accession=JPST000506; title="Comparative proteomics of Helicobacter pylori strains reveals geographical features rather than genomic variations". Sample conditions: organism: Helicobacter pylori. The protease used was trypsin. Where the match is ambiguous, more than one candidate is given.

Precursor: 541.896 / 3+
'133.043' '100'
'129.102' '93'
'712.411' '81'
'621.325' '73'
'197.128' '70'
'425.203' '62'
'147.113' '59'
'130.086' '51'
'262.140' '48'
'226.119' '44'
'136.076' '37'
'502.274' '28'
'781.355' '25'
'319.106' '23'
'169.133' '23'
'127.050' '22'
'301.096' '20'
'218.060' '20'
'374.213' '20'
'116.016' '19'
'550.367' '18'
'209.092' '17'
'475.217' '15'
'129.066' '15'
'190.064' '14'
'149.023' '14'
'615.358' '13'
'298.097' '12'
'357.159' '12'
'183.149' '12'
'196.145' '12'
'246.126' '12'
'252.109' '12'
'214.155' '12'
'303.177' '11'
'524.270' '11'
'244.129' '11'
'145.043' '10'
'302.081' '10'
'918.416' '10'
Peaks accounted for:
| m/z | ion |
|---|---|
| 147.113 | y1 |
| 262.140 | y2 |
| 425.203 | y3 |
| 524.270 | y4 |
| 621.325 | y5 |
| 781.355 | y6 |
| 918.416 | y7 |
| 218.060 | b2 |
| 319.106 | b3 |
| 129.102 | y1-H2O |
| 130.086 | y1-NH3 |
| 244.129 | y2-H2O |
| 301.096 | b3-H2O |
| 133.043 | a1 |
| 190.064 | a2 |
| 169.133 | int. PV-CO |
| 197.128 | int. PV |
| 252.109 | int. NH |
| 298.097 | int. HC(+57.02) |
| 357.159 | int. C(+57.02)PV |
| 475.217 | int. PVYD |
| 136.076 | imm(Y) |
Matches:
* C(+57.02)GTC(+57.02)LNHC(+57.02)PVYDK (confidence 0.99)
Modified residues: carbamidomethylation on C1, carbamidomethylation on C4 and carbamidomethylation on C8; Molecular formula: C66H102N20O22S3; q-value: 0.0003; Residues whose order the peaks leave open: C1-G2, C4-N6